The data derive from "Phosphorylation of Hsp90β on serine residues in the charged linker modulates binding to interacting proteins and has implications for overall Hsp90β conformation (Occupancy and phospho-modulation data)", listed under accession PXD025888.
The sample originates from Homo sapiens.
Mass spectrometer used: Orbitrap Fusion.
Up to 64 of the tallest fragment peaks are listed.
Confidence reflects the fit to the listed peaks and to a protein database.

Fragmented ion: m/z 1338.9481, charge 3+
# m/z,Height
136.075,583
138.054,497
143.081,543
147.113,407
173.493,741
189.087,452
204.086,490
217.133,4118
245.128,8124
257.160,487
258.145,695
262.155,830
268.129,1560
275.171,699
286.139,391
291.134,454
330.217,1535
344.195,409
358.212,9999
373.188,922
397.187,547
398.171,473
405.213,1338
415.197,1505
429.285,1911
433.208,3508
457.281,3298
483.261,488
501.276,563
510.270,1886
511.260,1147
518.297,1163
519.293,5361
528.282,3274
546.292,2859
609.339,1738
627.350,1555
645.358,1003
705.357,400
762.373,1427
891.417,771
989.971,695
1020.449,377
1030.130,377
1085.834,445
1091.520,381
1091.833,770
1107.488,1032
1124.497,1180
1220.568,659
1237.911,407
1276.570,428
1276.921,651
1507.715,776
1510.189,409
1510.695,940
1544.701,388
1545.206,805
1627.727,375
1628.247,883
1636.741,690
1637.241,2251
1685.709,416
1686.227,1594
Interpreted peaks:
y1 147.113
b2 189.087
int PF-CO 217.133
int PF 245.128
y2-H2O 257.160
a3 258.145
b3-H2O 268.129
y2 275.171
b3 286.139
int PFI 358.212
int PFQ 373.188
y3-NH3 405.213
b4-H2O 415.197
b4 433.208
int PFIV 457.281
y4-H2O 501.276
a5 518.297
y4 519.293
b5-H2O 528.282
b5 546.292
b6-H2O 627.350
b6 645.358
y6 705.357
y7 762.373
y8 891.417
y18++ 989.971
y9 1020.449
y10 1107.488
y11 1220.568
y14 1507.715
y27++ 1510.189
y27++ M+1 1510.695
y28-H3PO4++ 1544.701
y28-H3PO4++ M+1 1545.206
y30-H3PO4++ 1636.741
y29++ 1637.241
y30++ 1685.709
y30++ M+1 1686.227
Shortlist: {"STPFIVPSS(ph)PTEQEGRQDKPMDTSVLSEEGGEPFQK": 0.90, "STPFIVPS(ph)SPTEQEGRQDKPMDTSVLSEEGGEPFQK": 0.05}
Mods: phosphorylation on S9 | Molecular formula: C169H265N44O65PS | Monoisotopic mass: 4013.8242 Da | Explained intensity: 77% | From protein: TP53-binding protein 1 (TP53BP1, Q12888) | Protein positions: 372-407 | Residues the ladder does not order: S1-T2, S8-S9, P10-D18, K19-D22, T23-V25, G31-E32, P33-F34